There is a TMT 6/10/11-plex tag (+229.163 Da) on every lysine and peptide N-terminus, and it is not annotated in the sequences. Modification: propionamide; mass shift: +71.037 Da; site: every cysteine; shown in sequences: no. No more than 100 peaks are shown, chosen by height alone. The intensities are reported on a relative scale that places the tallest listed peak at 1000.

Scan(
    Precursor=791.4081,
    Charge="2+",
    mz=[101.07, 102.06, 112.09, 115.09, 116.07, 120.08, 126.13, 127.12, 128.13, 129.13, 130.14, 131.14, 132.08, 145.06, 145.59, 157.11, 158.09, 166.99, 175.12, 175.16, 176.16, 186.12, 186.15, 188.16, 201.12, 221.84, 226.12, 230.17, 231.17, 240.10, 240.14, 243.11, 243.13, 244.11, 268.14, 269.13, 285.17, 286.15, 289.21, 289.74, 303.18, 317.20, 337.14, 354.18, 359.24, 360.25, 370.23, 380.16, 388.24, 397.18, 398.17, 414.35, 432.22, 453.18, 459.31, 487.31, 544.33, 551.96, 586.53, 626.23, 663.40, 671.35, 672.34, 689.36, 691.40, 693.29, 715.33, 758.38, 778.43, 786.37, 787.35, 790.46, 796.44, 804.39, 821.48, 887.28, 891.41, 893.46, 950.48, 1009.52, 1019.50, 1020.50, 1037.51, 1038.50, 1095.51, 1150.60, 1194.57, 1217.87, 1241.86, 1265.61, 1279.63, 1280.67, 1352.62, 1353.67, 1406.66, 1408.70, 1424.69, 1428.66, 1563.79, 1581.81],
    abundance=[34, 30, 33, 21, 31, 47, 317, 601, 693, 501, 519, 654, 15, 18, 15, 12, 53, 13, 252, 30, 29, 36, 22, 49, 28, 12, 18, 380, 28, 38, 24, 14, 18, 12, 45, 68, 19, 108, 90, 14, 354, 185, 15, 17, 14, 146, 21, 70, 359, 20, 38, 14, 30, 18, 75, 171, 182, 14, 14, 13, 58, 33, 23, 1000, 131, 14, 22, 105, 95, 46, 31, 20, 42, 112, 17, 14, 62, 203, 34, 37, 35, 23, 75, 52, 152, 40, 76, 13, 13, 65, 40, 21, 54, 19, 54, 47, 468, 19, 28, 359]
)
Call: SAVGFSN[Deamidated]GSLEQR
Match probability: 0.99
PTMs: deamidation on N7 | Calculated monoisotopic mass: 1580.7997 Da | Error: +1.2 ppm | Intensity explained: 83% | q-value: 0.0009 | From protein: G-protein coupled receptor family C group 5 member B (Gprc5b, Q923Z0) | Residues: 347-359 | Species: Mus musculus | Measured neutral mass: 1580.802 Da | Residues the ladder does not order: none
Assigned peaks: 175.12 y1 +R, 303.18 y2 +Q, 432.22 y3 +E, 689.36 y6 +GSL, 804.39 y7 +N[Deamidated], 891.41 y8 +S, 1095.51 y10 +GF, 1194.57 y11 +V, 1265.61 y12 +A, 317.20 b1 +S, 388.24 b2 +A, 487.31 b3 +V, 544.33 b4 +G, 691.40 b5 +F, 778.43 b6 +S, 893.46 b7 +N[Deamidated], 950.48 b8 +G, 1037.51 b9 +S, 1150.60 b10 +L, 1279.63 b11 +E, 158.09 y1-NH3, 285.17 y2-H2O, 286.15 y2-NH3, 671.35 y6-H2O, 672.34 y6-NH3, 786.37 y7-H2O, 787.35 y7-NH3, 370.23 b2-H2O, 1019.50 b9-H2O, 1020.50 b9-NH3, 289.21 a1, 360.25 a2, 459.31 a3, 663.40 a5, 1009.52 a9, 1581.81 p, 145.06 int GS, 201.12 int SL, 243.13 int LE, 101.07 imm. Q, 102.06 imm. E, 112.09 imm. R-NH3, 120.08 imm. F, 230.17 tag ion, 126.13 tag reporter, 127.12 tag reporter, 128.13 tag reporter, 129.13 tag reporter, 130.14 tag reporter, 131.14 tag reporter, 231.17 tag ion iso1

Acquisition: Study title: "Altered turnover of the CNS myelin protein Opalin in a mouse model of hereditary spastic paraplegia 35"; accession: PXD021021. The sample was prepared from Mus musculus. The study asks how loss of fatty acid 2-hydroxylase (FA2H), the cause of spastic paraplegia 35, changes the protein make-up of central nervous system myelin. Brain myelin from wild-type and FA2H knockout mice aged 6, 13 and 17 months was compared by TMT-labelled quantitative proteomics. Sample conditions: material: brain myelin; mixed conditions: wild type and FA2H knockout at 6, 13 and 17 months. Digested with trypsin. The instrument in this experiment was LTQ Orbitrap Velos. Processing: isotope clusters collapsed and converted to charge 1; other peaks left as measured.